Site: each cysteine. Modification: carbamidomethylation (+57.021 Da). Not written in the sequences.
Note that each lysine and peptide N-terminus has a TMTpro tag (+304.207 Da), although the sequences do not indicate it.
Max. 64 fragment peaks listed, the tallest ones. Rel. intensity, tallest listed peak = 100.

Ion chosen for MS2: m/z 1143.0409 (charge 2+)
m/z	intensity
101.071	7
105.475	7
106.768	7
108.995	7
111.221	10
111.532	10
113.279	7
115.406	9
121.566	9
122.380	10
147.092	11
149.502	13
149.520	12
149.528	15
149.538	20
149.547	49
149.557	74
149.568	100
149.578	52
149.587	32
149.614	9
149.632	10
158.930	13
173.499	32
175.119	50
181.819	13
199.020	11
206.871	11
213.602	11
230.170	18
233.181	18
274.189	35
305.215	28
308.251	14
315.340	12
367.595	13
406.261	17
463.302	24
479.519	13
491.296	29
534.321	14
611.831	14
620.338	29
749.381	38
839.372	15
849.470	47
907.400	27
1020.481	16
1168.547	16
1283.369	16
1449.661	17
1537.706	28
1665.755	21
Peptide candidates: {"WEESGPQFITNCEEVR": "99%"}
Modifications: only the fixed ones | Molecular formula: C93[13C]7H150N24[15N]2O33S | Matched intensity: 27% | Bonds covered: 7 of 15 | Protein's organism: Mus musculus | Measured neutral mass: 2284.067 Da | Order not shown by the fragments: S4-F8, T10-E14
Explained peaks: y1 175.12, y2 274.19, y7 907.40, y8 1020.48, y14 1665.76, b1 491.30, b2 620.34, b3 749.38, a1 463.30, imm Q 101.07, tag ion 305.22

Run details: The sample derives from Mus musculus. The protease here was trypsin. MS instrument: Orbitrap Fusion | fragmentation: HCD.